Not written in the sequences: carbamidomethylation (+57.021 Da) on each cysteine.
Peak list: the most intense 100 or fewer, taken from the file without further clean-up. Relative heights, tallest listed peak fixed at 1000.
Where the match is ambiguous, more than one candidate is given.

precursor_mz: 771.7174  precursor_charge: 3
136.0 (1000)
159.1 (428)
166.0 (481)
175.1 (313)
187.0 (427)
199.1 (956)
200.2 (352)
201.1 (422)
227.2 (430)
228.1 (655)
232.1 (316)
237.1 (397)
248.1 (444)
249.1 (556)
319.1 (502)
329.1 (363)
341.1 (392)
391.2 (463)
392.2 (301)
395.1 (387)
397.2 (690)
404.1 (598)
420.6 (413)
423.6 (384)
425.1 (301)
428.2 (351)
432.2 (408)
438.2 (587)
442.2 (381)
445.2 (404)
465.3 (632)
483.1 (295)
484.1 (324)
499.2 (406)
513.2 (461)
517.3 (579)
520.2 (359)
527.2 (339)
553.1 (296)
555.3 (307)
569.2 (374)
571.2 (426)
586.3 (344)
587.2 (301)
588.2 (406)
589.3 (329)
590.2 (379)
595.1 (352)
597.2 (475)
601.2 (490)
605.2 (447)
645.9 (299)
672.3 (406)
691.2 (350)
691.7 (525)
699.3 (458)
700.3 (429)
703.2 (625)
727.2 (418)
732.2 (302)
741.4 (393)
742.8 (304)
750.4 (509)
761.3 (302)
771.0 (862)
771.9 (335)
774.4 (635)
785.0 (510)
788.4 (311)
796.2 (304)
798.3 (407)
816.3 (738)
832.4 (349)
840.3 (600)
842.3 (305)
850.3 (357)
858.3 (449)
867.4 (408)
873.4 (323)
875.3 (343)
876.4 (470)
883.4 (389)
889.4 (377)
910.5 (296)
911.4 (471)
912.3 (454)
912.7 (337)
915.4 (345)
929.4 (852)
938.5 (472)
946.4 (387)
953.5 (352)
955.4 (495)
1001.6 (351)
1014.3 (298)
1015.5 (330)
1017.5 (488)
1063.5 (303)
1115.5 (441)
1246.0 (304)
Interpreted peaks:
y3	391.2
y5	590.2
y6	750.4
y7	910.5
y14^2	850.3
y16^2	955.4
b3	404.1
b4	517.3
b7	858.3
b8	915.4
b9	1014.3
b11^2	645.9
a2	248.1
imm. Y	136.0
Candidate peptides:
  KFQLPEDGVIYLCCQAPFK - high
Formula: C106H161N25O29S2
Theoretical neutral mass: 2312.1333 Da
Matched intensity: 15%
Backbone bonds with an ion: 11 of 18
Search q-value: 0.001
Taxon: Trichodesmium erythraeum
Order not shown by the fragments: K1-Q3, E6-D7, I10-Y11, Q15-A16, P17-K19

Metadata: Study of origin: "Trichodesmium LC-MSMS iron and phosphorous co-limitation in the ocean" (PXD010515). Species sampled: Trichodesmium erythraeum IMS101. Digested with trypsin. Mass spectrometer used: Orbitrap Fusion. Fragments were measured at unit resolution, so match them within 0.5 m/z.